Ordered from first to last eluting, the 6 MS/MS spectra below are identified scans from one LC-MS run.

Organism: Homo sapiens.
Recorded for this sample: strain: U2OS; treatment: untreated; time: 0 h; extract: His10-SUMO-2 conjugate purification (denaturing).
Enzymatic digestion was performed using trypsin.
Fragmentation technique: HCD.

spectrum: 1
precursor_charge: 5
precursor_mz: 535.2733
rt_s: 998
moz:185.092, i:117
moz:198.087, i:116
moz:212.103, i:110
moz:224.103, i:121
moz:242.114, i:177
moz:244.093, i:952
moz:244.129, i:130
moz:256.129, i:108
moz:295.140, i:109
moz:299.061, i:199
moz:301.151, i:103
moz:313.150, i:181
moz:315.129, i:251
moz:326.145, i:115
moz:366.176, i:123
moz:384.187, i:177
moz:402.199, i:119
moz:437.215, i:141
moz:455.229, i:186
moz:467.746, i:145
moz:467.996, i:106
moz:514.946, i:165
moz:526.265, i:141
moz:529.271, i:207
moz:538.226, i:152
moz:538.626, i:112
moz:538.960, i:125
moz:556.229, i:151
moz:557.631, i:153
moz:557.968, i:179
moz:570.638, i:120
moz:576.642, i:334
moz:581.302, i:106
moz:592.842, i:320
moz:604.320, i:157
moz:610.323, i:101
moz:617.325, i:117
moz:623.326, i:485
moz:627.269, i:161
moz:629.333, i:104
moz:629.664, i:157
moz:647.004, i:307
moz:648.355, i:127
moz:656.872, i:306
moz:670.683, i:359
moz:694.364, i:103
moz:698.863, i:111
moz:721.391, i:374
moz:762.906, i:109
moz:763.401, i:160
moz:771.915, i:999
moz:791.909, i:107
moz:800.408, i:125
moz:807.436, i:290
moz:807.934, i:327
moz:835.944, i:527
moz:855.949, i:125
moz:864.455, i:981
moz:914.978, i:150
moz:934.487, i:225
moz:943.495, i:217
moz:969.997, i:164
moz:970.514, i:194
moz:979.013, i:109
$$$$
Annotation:
592.842,y_9++
656.872,y_10++ +Q
721.391,y_11++ +E
771.915,y_12++ +T
514.946,y_12+++
807.436,y_13++ +A
538.626,y_13+++
835.944,y_14++ +G
557.631,y_14+++
864.455,y_15++ +G
576.642,y_15+++
914.978,y_16++ +T
610.323,y_16+++
943.495,y_17++ +G
629.333,y_17+++
979.013,y_18++ +A
244.093,b_2 +(+43.01)-EA
315.129,b_3 +A
648.355,y_10-NH3++
762.906,y_12-H2O++
763.401,y_12-NH3++
855.949,y_15-NH3++
934.487,y_17-H2O++
969.997,y_18-H2O++
627.269,b_7-H2O
244.129,int(TAA)
301.151,int(AAGT)
538.960,y_13+++ isotope
557.968,y_14+++ isotope
629.664,y_17+++ isotope
807.934,y_13++ isotope
Sequence: (+43.01)-EAAGTTAAAGTGGATEQPPRHREHKK, strong

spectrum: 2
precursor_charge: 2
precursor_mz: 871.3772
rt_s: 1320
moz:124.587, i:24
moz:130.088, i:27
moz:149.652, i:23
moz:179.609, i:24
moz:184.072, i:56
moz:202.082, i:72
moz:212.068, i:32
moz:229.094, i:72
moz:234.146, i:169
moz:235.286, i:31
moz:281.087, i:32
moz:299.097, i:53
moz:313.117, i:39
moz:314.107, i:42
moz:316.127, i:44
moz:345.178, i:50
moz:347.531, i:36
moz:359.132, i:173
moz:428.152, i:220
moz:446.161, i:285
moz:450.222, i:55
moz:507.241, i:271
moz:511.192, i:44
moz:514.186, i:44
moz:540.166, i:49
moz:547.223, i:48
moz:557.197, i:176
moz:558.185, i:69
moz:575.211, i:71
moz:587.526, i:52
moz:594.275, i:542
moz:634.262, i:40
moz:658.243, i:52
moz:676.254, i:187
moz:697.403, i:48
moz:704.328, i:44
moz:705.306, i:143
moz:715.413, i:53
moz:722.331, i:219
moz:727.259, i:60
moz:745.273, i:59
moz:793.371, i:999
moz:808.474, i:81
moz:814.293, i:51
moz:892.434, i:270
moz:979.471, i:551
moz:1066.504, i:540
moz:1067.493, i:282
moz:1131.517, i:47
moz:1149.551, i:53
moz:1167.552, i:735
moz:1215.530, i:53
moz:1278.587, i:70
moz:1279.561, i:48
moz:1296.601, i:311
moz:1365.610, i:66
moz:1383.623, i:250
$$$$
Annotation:
234.146,y_2 +SK
450.222,y_4 +SE
507.241,y_5 +G
594.275,y_6 +S
722.331,y_7 +Q
793.371,y_8 +A
892.434,y_9 +V
979.471,y_10 +S
1066.504,y_11 +S
1167.552,y_12 +T
1296.601,y_13 +E
1383.623,y_14 +S
130.088,y_1-NH3
345.178,y_3-H2O
704.328,y_7-H2O
705.306,y_7-NH3
1149.551,y_12-H2O
1278.587,y_13-H2O
1279.561,y_13-NH3
1365.610,y_14-H2O
745.273,b_7-H2O
Sequence: (+42.01)-SNDSETSSVAQSGSESK, strong

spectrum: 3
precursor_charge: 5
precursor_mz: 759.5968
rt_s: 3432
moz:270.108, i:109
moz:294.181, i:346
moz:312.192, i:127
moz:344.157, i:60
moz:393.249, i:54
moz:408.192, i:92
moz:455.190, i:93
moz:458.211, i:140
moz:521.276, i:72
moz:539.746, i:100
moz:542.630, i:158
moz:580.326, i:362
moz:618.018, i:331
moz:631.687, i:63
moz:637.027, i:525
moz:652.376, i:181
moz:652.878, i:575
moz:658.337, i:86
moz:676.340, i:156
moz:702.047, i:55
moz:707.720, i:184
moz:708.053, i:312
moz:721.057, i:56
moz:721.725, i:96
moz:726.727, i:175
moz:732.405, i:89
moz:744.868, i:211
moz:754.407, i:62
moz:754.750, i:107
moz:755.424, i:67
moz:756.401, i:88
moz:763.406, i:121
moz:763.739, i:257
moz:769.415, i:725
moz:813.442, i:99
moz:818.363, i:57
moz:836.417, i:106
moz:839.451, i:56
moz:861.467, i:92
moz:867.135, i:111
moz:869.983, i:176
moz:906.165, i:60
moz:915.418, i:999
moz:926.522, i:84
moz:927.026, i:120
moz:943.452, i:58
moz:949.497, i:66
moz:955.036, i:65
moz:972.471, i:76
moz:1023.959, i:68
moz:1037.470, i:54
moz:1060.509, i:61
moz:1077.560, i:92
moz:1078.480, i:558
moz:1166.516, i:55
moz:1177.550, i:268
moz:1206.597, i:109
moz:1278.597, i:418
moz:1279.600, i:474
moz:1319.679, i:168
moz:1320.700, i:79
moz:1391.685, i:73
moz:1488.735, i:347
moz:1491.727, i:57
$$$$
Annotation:
408.192,y_3 +C(+57.02)TK
521.276,y_4 +I
658.337,y_5 +H
818.363,y_6 +C(+57.02)
915.418,y_7 +P
458.211,y_7++
1078.480,y_8 +Y
539.746,y_8++
1177.550,y_9 +V
1278.597,y_10 +T
1391.685,y_11 +L
1488.735,y_12 +P
744.868,y_12++
943.452,y_16++
813.442,b_13++
542.630,b_13+++
869.983,b_14++ +I
580.326,b_14+++
926.522,b_15++ +I
618.018,b_15+++
955.036,b_16++ +G
637.027,b_16+++
707.720,b_18+++ +PD
726.727,b_19+++ +G
769.415,b_20+++ +Q
839.451,b_22+++ +PL
906.165,b_24+++ +TV
861.467,b_14-NH3++
270.108,int(GPD)
294.181,int(PLT-H2O)
312.192,int(PLT)
708.053,b_18+++ isotope
927.026,b_15++ isotope
1279.600,y_10 isotope
Sequence: RRRGETRQWQTAVIIGPDGQPLTVYPC(+57.02)HIC(+57.02)TK, very strong

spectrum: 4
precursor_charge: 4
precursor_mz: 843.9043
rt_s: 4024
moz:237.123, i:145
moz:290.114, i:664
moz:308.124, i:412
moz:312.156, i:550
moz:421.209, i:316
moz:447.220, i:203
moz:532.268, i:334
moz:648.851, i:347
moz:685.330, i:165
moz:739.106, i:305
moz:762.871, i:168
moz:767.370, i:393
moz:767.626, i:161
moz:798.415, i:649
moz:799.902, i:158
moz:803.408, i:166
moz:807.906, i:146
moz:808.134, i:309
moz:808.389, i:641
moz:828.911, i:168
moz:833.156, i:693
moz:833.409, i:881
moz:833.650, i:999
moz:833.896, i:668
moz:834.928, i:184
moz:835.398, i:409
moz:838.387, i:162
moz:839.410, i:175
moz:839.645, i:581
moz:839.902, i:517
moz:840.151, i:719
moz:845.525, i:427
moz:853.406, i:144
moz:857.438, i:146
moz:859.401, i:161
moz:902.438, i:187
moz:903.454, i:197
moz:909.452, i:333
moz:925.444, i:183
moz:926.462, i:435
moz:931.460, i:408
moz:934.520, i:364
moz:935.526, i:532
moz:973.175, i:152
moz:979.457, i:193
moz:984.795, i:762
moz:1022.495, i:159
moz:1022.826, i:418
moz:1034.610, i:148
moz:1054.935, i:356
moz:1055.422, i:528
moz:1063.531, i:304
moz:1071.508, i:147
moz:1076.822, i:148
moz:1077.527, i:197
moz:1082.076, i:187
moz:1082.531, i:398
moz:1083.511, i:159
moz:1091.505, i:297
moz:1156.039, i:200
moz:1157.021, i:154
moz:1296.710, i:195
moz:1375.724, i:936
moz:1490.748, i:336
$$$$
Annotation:
447.220,y_4
685.330,y_6 +TH
798.415,y_7 +L
926.462,y_8 +Q
1063.531,y_9 +H
532.268,y_9++
803.408,y_21+++
902.438,y_23+++ +HC(+57.02)
931.460,y_24+++ +S
984.795,y_25+++ +C(+57.02)
1022.495,y_26+++ +I
308.124,b_2 +(+43.01)-TY
421.209,b_3 +I
1091.505,b_18++
909.452,y_8-NH3
290.114,b_2-H2O
839.410,precursor-H2O++++
839.645,precursor-NH3++++
839.902,precursor-NH3++++ isotope
840.151,precursor-NH3++++ 2nd isotope
1022.826,y_26+++ isotope
Sequence: (+43.01)-TYIC(+57.02)SHC(+57.02)GESFLDRSVLLQHQLTHGNEK, strong

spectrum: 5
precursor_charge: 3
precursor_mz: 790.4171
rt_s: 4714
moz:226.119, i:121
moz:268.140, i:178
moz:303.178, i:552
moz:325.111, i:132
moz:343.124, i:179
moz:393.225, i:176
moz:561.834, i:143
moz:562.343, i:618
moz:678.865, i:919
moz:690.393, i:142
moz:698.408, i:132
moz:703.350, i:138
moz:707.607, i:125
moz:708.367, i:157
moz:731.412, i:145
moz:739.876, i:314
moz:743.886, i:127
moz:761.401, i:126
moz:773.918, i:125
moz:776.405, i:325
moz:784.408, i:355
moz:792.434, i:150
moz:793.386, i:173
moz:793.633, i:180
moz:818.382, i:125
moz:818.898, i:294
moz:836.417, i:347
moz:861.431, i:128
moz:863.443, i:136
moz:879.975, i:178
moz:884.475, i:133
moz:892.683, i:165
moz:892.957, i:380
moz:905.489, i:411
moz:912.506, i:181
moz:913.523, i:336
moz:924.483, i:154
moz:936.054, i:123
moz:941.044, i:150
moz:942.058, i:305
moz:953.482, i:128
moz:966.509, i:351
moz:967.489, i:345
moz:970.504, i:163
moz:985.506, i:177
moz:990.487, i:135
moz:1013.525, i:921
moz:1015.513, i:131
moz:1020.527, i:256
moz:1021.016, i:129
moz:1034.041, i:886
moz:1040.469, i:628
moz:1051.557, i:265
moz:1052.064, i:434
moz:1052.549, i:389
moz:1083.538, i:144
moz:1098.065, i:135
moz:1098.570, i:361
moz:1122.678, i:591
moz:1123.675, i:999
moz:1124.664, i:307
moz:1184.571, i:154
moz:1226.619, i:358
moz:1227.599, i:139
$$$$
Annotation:
303.178,y_2 +QR
861.431,y_7
990.487,y_8 +E
678.865,y_11++ +IPR
836.417,y_13++ +WE
892.957,y_14++ +L
966.509,y_15++ +F
1051.557,y_17++ +GI
268.140,b_2 +(-17.03)-QR
698.408,b_6
884.475,b_7 +W
1013.525,b_8 +E
690.393,b_11++ +IPR
905.489,b_15++
1034.041,b_17++ +QE
1098.065,b_18++ +Q
1226.619,y_10-NH3
784.408,precursor-H2O+++
1052.064,y_17++ isotope
Sequence: (-17.03)-QRGIFLWEIPRESLTQEQR, very strong

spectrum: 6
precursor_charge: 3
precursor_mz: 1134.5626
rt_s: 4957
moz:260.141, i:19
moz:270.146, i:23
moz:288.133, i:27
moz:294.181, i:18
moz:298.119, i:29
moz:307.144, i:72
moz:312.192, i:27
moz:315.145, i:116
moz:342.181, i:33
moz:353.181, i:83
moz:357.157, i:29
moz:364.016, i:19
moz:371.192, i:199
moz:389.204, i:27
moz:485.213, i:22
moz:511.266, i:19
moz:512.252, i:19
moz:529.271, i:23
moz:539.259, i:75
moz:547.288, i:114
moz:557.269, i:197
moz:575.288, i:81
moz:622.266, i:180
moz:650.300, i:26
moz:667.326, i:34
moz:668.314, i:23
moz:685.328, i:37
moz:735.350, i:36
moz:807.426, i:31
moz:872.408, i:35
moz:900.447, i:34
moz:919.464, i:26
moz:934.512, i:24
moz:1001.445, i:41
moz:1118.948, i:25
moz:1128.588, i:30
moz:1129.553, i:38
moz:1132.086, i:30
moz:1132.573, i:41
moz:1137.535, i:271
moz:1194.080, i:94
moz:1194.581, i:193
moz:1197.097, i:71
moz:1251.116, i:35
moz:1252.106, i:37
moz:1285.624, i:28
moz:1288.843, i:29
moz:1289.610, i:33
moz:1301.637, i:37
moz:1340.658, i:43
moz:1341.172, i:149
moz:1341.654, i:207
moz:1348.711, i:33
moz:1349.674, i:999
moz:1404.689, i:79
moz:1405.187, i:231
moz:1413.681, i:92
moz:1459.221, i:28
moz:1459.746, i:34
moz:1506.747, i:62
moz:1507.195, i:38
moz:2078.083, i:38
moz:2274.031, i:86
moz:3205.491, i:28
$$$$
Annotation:
307.144,y_2 +C(+57.02)K
622.266,y_4 +WE
735.350,y_5 +L
872.408,y_6 +H
1001.445,y_7 +E
2274.031,y_18
1137.535,y_18++
1194.080,y_19++ +L
1349.674,y_22++ +PTL
1413.681,y_23++ +Q
1506.747,y_24++ +W
389.204,b_4
575.288,b_5 +W
1340.658,y_22-H2O++
1341.172,y_22-NH3++
1404.689,y_23-H2O++
1405.187,y_23-NH3++
270.146,b_3-H2O
371.192,b_4-H2O
557.269,b_5-H2O
685.328,b_6-H2O
547.288,a_5
260.141,int(TW-CO)
288.133,int(TW)
294.181,int(PTL-H2O)
312.192,int(PTL)
315.145,int(WQ)
1194.581,y_19++ isotope
Sequence: SLSTWQPTLLPNNTVFSRVEEEHLWEC(+57.02)K isolated at M+1, strong